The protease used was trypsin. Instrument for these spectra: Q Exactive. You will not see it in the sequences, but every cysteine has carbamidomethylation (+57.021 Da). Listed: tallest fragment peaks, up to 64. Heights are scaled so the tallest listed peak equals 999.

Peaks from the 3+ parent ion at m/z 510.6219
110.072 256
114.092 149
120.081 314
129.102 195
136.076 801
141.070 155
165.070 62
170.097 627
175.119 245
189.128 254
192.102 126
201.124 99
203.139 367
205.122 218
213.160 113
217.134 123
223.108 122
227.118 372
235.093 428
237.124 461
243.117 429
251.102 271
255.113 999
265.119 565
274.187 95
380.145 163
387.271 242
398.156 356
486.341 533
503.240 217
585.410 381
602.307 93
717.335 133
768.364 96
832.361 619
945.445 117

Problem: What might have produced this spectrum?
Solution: RNTMVDDLVVLVR
Reliability: 99%
Alternatives: none in contention

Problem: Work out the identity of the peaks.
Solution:
832.361: b7
486.341: y4
243.117: b4-H2O++
585.410: y5
175.119: y1
387.271: y3
503.240: b4
717.335: b6
945.445: b8
274.187: y2
602.307: b5